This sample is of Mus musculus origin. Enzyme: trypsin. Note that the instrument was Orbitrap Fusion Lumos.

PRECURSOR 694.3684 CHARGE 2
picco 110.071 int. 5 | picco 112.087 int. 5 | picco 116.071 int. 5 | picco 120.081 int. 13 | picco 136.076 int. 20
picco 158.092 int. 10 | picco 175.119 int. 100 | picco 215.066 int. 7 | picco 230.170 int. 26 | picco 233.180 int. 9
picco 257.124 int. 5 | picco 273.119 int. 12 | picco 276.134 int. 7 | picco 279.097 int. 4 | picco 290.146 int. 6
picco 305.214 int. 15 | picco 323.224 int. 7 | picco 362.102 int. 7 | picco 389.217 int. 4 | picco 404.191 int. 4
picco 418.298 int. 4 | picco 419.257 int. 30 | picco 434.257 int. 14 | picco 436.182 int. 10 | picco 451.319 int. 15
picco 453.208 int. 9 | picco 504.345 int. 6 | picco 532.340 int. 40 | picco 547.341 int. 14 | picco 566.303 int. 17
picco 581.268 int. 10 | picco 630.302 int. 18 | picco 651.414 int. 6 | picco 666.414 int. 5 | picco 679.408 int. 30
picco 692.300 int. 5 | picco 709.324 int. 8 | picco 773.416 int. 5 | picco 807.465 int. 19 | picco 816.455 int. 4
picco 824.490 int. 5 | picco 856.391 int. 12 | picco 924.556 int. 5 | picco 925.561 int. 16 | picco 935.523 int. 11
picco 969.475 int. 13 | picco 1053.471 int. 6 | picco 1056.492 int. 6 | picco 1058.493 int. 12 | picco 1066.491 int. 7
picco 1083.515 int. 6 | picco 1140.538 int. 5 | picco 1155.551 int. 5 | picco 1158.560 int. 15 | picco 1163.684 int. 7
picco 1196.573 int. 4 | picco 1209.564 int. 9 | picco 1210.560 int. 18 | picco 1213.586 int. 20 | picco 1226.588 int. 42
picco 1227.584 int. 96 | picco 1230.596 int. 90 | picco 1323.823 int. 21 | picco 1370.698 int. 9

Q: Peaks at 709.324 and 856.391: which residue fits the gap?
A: The residue matching the gap of 147.067 is phenylalanine (F), residue mass 147.068.

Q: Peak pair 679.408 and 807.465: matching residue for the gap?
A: The gap equals 128.057 and corresponds to glutamine (Q), which has a residue mass of 128.059.

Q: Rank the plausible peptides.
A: (+304.21)-NLFQQYDR [99%]

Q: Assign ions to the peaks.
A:
m/z 175.119: y1
m/z 290.146: y2
m/z 453.208: y3
m/z 581.268: y4
m/z 709.324: y5
m/z 856.391: y6
m/z 969.475: y7
m/z 419.257: b1
m/z 532.340: b2
m/z 679.408: b3
m/z 807.465: b4
m/z 935.523: b5
m/z 158.092: y1-NH3
m/z 273.119: y2-NH3
m/z 436.182: y3-NH3
m/z 692.300: y5-NH3
m/z 504.345: a2
m/z 651.414: a3
m/z 389.217: int(LFQ)
m/z 404.191: int(FQQ)
m/z 112.087: Imm-R-NH3
m/z 120.081: Imm-F
m/z 136.076: Imm-Y
m/z 305.214: whole tag

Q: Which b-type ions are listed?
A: b1, b2, b3, b4 and b5.